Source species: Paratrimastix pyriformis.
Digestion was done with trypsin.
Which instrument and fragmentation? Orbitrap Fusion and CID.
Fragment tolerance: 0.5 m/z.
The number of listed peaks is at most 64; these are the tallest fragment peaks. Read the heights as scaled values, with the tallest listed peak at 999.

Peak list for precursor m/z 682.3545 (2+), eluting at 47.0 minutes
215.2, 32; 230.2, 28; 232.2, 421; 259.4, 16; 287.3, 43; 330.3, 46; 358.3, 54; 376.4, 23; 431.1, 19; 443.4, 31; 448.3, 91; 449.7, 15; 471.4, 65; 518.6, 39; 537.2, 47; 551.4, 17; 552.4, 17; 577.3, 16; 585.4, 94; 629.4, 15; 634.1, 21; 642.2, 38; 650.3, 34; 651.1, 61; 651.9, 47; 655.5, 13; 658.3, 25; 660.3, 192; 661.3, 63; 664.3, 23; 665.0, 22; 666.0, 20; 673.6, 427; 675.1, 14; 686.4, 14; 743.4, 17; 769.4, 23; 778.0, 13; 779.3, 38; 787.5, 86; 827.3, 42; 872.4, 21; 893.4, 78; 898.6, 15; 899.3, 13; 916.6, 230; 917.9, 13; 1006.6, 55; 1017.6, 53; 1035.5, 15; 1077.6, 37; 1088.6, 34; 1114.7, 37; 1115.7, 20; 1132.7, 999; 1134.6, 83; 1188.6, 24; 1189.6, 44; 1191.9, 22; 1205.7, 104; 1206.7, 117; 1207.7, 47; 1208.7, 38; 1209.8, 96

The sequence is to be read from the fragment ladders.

At charge 2+, a precursor m/z of 682.3545 gives a neutral mass of 1362.694 Da.

y ions, from the C-terminus, starting at water plus a proton (19.018):
y2 232.2: +213.2 = a gap that fits G + R, or N + V (order open)
y4 448.3: +216.1 = a gap that fits D + T, or E + S (order open)
y(n) 893.4: +445.1 = a gap, left open
y(n) 1006.6: +113.2 = L/I
y(n) 1077.6: +71.0 = A
From the last y ion to the whole peptide (MH+): 286.1 = G with the terminal +229.16

Here is the b series, read from the N-terminus and starting from a proton (1.007):
b1 287.3: +286.3 = G with the terminal +229.16
b2 358.3: +71.0 = A
b3 471.4: +113.1 = L/I
b4 585.4: +114.0 = N
b6 787.5: +202.1 = a gap that fits A + M, or D + S, or T + T (order open)
b7 916.6: +129.1 = E
b8 1017.6: +101.0 = T
b9 1132.7: +115.1 = D
b10 1189.6: +56.9 = G
What is left from the last b ion to MH+ less water: 156.1 = R

That gives (tmt)-GALN[202.1]ETDGR; these steps do not settle the rest. Each L may be isoleucine.

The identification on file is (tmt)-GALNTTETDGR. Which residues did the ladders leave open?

202.1: TT, 202.095 by calculation
Peptide mass: 1362.694 Da (calculated).

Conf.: 0.99
Assignments: 215.2 (y2-NH3), 232.2 (y2), 287.3 (b1), 330.3 (a2), 358.3 (b2), 443.4 (a3), 448.3 (y4), 471.4 (b3), 585.4 (b4), 660.3 (y6-H2O), 673.6 (precursor-H2O^2), 769.4 (b6-H2O), 787.5 (b6), 893.4 (y8), 898.6 (b7-H2O), 916.6 (b7), 1006.6 (y9), 1017.6 (b8), 1077.6 (y10), 1114.7 (b9-H2O), 1132.7 (b9), 1189.6 (b10)